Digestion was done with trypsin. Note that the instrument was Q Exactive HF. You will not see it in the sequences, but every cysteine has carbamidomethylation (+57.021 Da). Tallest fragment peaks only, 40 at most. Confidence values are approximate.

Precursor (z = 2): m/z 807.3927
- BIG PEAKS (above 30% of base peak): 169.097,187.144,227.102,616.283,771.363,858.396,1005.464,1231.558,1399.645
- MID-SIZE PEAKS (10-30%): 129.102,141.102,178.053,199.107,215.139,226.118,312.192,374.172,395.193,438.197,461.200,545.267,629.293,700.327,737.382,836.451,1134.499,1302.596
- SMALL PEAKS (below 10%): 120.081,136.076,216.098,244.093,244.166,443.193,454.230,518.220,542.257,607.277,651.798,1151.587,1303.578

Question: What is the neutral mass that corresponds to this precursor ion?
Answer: The m/z less the proton mass (1.00728), all multiplied by 2, is 1612.771 Da.

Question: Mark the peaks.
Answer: immonium F 120.081, internal-PA-CO 141.102, internal-PA 169.097, a2 187.144, internal-PE-CO 199.107, b2 215.139, internal-PE 227.102, b3 312.192, internal-PEF 374.172, internal-PAPE 395.193, internal-PEFS 461.200, internal-PAPEF 542.257, y5 545.267, y11-H2O²⁺ 607.277, y11²⁺ 616.283, internal-PAPEFS 629.293, y12²⁺ 651.798, y13²⁺ 700.327, y7 771.363, y8 858.396, y9 1005.464, y10 1134.499, y11 1231.558, y12 1302.596, y13 1399.645

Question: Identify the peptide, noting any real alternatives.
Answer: TLPAPEFSPEPESGR [0.99]